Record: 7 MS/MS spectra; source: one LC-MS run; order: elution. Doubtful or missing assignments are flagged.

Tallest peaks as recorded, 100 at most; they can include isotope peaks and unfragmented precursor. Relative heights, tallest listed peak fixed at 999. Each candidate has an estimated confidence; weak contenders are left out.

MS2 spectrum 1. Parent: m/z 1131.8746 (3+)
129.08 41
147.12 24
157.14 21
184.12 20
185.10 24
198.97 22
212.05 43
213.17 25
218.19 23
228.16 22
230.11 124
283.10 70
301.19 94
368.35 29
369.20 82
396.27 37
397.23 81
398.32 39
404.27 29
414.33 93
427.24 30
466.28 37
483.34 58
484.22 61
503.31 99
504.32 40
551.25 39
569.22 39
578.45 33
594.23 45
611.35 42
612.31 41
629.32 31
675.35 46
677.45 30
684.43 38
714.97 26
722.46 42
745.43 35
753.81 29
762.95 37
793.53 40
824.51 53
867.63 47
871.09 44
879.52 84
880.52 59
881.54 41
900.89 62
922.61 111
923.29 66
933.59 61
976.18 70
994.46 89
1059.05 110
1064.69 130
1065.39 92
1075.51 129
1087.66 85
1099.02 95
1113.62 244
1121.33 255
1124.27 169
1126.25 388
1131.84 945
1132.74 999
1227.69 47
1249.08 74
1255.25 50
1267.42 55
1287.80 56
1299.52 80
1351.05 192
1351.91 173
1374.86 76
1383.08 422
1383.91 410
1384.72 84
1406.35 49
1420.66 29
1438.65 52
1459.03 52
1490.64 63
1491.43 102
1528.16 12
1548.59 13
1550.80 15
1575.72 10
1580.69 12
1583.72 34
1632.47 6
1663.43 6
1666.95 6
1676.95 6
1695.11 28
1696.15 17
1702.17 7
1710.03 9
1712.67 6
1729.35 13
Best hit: QTAISQPASGNTFSHHSM[Oxidation]VSMLGKGFGDVGEAK with an M+1 precursor (confidence 0.45); or QTAISQPASGNTFSHHSMVSM[Oxidation]LGKGFGDVGEAK with an M+1 precursor (confidence 0.40)
Organism: Homo sapiens
Peak assignments under the best match: 129.08 is y1-H2O | 147.12 is y1 | 218.19 is y2 | 230.11 is b2 | 283.10 is b3-H2O | 301.19 is b3 | 396.27 is b4-H2O | 397.23 is b4-NH3 | 404.27 is y4 | 414.33 is b4 | 483.34 is b5-H2O | 484.22 is b5-NH3 | 503.31 is y5 | 611.35 is b6-H2O | 629.32 is b6 | 675.35 is y7 | 867.63 is b17-H2O++ | 879.52 is y9 | 880.52 is y9 isotope | 933.59 is y18++ | 1064.69 is y11 | 1255.25 is y24++ | 1351.05 is b26-H2O++ or b26-NH3++ | 1383.08 is y27++ | 1490.64 is y29++

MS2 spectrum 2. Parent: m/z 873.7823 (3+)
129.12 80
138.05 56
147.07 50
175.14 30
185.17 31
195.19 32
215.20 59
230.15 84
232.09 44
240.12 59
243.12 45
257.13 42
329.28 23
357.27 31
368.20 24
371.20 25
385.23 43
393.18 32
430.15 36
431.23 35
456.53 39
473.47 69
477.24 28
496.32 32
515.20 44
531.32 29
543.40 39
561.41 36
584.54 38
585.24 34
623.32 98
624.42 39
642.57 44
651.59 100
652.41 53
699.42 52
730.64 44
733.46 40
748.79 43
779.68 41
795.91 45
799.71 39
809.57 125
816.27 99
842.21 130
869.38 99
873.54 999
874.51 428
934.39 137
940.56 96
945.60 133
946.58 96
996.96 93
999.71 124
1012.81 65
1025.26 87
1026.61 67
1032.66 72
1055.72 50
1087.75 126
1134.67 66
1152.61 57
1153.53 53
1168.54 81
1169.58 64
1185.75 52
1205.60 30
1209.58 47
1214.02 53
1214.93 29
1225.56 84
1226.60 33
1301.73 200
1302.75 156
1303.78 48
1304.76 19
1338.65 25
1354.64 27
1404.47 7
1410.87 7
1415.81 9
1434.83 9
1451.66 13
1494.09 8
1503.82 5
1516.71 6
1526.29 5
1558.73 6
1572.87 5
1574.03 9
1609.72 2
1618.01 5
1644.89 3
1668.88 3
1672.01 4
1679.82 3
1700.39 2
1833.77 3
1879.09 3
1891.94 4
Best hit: unidentified

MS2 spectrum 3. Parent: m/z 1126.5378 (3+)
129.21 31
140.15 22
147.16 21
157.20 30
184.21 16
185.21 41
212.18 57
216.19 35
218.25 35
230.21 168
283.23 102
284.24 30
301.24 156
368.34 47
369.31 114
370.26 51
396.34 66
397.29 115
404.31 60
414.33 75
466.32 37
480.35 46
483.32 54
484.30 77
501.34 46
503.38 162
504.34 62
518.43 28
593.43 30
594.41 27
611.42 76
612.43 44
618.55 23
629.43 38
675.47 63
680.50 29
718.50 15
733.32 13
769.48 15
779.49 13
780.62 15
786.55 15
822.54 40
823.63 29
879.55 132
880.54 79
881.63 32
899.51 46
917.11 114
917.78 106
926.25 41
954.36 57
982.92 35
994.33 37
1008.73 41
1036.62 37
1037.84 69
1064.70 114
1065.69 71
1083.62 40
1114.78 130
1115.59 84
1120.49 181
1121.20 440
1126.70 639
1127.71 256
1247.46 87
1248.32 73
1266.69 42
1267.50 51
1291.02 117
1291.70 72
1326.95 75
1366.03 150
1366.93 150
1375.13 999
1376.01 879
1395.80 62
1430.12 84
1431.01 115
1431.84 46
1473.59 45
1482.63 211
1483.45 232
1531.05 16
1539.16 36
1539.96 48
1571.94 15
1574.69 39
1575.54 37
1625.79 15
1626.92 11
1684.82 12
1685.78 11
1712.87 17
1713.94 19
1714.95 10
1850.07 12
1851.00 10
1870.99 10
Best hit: QTAISQPASGN[Deamidated]TFSHHSMVSMLGKGFGDVGEAK (confidence 0.60)
Peak assignments: 129.21 is y1-H2O | 147.16 is y1 | 212.18 is b2-H2O | 218.25 is y2 | 230.21 is b2 | 283.23 is b3-H2O | 301.24 is b3 | 396.34 is b4-H2O | 397.29 is b4-NH3 | 404.31 is y4 | 414.33 is b4 | 483.32 is b5-H2O | 484.30 is b5-NH3 | 501.34 is b5 | 503.38 is y5 | 611.42 is b6-H2O | 629.43 is b6 | 675.47 is y7 | 822.54 is y8 | 879.55 is y9 | 880.54 is y9 isotope | 994.33 is y19++ | 1037.84 is y20++ | 1064.70 is y11 | 1065.69 is y11 isotope | 1247.46 is y24++ | 1291.02 is y25++ | 1326.95 is y26++ | 1366.93 is y27-NH3++ | 1375.13 is y27++ | 1395.80 is y14 | 1482.63 is y29++ | 1625.79 is y16 | 1626.92 is y16 isotope | 1712.87 is y17 | 1713.94 is y17 isotope | 1850.07 is y18 | 1851.00 is y18 isotope

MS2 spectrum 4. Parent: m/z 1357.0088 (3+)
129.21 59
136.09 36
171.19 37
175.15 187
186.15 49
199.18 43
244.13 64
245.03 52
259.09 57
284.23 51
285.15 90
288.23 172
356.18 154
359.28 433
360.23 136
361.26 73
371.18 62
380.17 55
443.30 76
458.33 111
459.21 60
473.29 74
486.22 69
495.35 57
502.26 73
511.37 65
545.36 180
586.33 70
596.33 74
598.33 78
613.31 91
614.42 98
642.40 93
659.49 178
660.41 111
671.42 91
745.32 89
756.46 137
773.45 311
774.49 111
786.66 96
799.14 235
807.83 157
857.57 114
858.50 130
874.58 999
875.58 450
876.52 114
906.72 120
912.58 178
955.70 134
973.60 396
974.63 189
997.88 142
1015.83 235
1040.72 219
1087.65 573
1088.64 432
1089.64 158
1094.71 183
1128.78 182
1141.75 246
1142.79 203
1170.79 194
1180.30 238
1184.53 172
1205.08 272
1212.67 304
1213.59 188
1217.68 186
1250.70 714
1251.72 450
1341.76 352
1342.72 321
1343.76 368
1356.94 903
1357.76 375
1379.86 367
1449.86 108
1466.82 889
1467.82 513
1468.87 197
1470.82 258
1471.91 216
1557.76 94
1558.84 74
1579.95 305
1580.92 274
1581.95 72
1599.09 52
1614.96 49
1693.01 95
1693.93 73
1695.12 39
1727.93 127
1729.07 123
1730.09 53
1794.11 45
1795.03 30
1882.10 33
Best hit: VGQASEIARQTAEESGITNSASSTLLSEYNVTNNSVALR with an M+1 precursor (confidence 0.90)
Chemical formula: C168H279N51O66 | Backbone bonds with an ion: 32 of 38 | Organism: Homo sapiens
Peak assignments: 129.21 is a2 | 136.09 is immonium Y | 175.15 is y1 | 285.15 is b3 | 288.23 is y2 | 356.18 is b4 | 359.28 is y3 | 360.23 is y3 isotope | 443.30 is b5 | 458.33 is y4 | 545.36 is y5 | 642.40 is y6-NH3 | 659.49 is y6 | 671.42 is b13++ | 756.46 is b8 | 773.45 is y7 | 774.49 is y7 isotope | 807.83 is b16++ | 857.57 is y8-NH3 | 874.58 is y8 | 875.58 is y8 isotope | 912.58 is b9 | 955.70 is y9-H2O | 973.60 is y9 | 974.63 is y9 isotope | 1015.83 is b20++ | 1040.72 is b10 | 1087.65 is y10 | 1088.64 is y10 isotope | 1094.71 is b22++ | 1128.78 is y32+++ | 1141.75 is b11 | 1142.79 is b11 isotope | 1212.67 is b12 | 1213.59 is b12 isotope | 1250.70 is y11 | 1251.72 is y11 isotope | 1341.76 is b13 | 1342.72 is b13 isotope | 1379.86 is y12 | 1449.86 is y13-NH3 | 1466.82 is y13 | 1467.82 is y13 isotope | 1470.82 is b14 | 1471.91 is b14 isotope | 1557.76 is b15 | 1558.84 is b15 isotope | 1579.95 is y14 | 1580.92 is y14 isotope | 1614.96 is b16 | 1693.01 is y15 | 1693.93 is y15 isotope | 1727.93 is b17 | 1729.07 is b17 isotope | 1794.11 is y16 | 1795.03 is y16 isotope | 1882.10 is b37-H2O++

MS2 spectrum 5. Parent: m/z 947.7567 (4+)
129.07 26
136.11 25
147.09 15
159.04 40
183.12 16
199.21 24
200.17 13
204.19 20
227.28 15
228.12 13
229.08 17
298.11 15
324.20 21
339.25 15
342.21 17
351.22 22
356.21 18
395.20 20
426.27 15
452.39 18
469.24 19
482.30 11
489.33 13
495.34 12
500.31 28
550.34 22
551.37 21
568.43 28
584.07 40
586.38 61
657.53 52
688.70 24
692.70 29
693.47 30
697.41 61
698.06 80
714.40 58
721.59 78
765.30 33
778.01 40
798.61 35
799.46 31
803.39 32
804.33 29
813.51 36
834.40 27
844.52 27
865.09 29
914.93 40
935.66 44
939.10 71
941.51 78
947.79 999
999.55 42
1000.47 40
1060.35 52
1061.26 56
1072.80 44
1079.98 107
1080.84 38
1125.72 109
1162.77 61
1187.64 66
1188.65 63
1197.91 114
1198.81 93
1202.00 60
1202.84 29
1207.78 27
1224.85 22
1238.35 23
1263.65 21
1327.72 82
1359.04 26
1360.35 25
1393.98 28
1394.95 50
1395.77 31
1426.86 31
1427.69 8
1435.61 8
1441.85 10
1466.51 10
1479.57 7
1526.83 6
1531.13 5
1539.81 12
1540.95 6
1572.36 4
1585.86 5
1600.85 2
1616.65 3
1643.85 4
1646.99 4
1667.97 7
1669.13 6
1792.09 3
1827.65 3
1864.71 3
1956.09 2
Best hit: LLWHGSRTTNFAGILSQGLRIAPPEAPVTGYMFGK with an M+2 precursor (confidence 0.98)
Chemical formula: C174H269N47O46S | Backbone bonds with an ion: 15 of 34 | Organism: Homo sapiens
Peak assignments: 129.07 is y1-H2O | 136.11 is immonium Y | 147.09 is y1 | 159.04 is immonium W | 199.21 is a2 | 204.19 is y2 | 227.28 is b2 | 351.22 is y3 | 395.20 is b3-H2O | 482.30 is y4 | 500.31 is y9++ | 550.34 is b4 | 584.07 is b10++ | 657.53 is b11++ | 697.41 is y13++ | 721.59 is b13++ | 778.01 is b14++ | 798.61 is b22+++ | 803.39 is y7 | 834.40 is b15++ | 999.55 is y9 | 1060.35 is y20++ | 1079.98 is y31+++ | 1187.64 is y33+++ | 1202.00 is y23++ | 1441.85 is b13 | 1526.83 is a14 | 1643.85 is b31-H2O++ | 1667.97 is b15 | 1669.13 is b15 isotope | 1792.09 is b33++

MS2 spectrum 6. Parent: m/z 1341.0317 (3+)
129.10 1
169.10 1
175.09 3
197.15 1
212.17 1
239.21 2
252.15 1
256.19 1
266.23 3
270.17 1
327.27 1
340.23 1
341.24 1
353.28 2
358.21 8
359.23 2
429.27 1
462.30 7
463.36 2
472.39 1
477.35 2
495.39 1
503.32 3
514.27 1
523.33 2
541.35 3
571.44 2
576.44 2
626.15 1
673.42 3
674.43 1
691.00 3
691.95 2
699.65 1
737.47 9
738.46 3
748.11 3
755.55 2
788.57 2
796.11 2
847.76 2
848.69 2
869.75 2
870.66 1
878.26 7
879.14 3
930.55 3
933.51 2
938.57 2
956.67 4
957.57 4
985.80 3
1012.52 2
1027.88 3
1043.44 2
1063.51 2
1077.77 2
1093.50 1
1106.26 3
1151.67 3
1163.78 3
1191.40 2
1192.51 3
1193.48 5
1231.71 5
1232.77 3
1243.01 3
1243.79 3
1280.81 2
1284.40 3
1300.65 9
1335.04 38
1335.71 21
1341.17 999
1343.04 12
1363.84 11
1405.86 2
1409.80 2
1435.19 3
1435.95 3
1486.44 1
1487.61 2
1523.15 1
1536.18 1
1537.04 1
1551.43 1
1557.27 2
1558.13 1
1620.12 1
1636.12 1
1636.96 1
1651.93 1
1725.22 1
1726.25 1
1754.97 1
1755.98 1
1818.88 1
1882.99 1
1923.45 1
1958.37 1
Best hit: VRFATHAAALSVRNLSPYVSN[Deamidated]ELLEEAFSQFGPIER with an M+1 precursor (confidence 0.35); or VRFATHAAALSVRN[Deamidated]LSPYVSNELLEEAFSQFGPIER with an M+1 precursor (confidence 0.35); or VRFATHAAALSVRNLSPYVSNELLEEAFSQFGPIER with an M+2 precursor (confidence 0.20)
Organism: Homo sapiens
Peak assignments under the best match: 175.09 is y1 | 239.21 is b2-NH3 | 256.19 is b2 | 514.27 is y4 | 571.44 is y5 | 576.44 is y10++ | 691.00 is b13++ | 748.11 is b14++ | 933.51 is y8 | 957.57 is b26+++ | 1063.51 is y9-NH3 | 1151.67 is y10 | 1193.48 is b22++ | 1280.81 is y11 | 1335.04 is precursor-H2O+++ | 1363.84 is b13-NH3 | 1409.80 is y12 | 1435.19 is b26++ | 1651.93 is b30++ | 1882.99 is y34++ | 1923.45 is b35++

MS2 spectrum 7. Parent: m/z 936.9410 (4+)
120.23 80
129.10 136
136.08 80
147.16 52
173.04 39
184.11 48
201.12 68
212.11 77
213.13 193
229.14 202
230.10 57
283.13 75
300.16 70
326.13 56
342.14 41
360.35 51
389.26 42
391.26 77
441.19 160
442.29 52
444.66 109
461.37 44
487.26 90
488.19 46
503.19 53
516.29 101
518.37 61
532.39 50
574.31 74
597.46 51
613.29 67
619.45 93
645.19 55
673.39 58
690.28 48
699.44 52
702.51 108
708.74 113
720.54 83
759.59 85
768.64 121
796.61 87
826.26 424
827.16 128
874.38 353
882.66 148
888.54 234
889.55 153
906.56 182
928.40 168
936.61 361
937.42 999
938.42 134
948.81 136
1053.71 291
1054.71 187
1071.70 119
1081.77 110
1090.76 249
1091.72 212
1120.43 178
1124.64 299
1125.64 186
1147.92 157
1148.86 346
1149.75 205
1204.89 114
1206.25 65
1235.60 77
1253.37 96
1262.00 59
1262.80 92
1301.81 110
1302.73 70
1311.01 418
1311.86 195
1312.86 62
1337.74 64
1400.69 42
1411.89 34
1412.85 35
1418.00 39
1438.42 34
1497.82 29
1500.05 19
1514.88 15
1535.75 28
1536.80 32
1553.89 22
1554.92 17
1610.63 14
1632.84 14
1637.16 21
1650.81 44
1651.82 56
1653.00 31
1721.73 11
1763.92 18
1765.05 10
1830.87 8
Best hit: KYVDLTVSFAPDIDGDEDLPGPPVRYYFSHDTD with an M+1 precursor (confidence 0.99)
Chemical formula: C170H243N39O57 | Backbone bonds with an ion: 16 of 32 | Organism: Homo sapiens
Peak assignments: 120.23 is immonium F | 136.08 is immonium Y | 391.26 is b3 | 487.26 is y4 | 574.31 is y5 | 619.45 is b5 | 702.51 is b6-H2O or y18-H2O+++ | 708.74 is y18+++ | 720.54 is b6 | 826.26 is y14++ | 874.38 is y23+++ | 882.66 is y15++ | 888.54 is b8-H2O | 906.56 is b8 | 1053.71 is b9 | 1054.71 is b9 isotope | 1081.77 is y19-H2O++ | 1090.76 is y19++ | 1124.64 is b10 or b21++ | 1147.92 is y20++ | 1204.89 is y21++ | 1206.25 is y32+++ | 1301.81 is y23-H2O++ | 1311.01 is y23++ | 1535.75 is y13-H2O | 1553.89 is y13 | 1554.92 is y13 isotope | 1632.84 is y14-H2O | 1650.81 is y14 | 1651.82 is y14 isotope | 1763.92 is y15 | 1765.05 is y15 isotope

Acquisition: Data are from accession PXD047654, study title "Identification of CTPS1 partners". The sample was sourced from Homo sapiens. Experimental condition: strain: HEK293T; material: cells; extract: GFP-Trap immunoprecipitate, on-bead tryptic digest. Proteins were cut into peptides with trypsin. Note that the data were acquired on Orbitrap Fusion with HCD fragmentation. Fragment masses are of low resolution, good to about 0.5 m/z.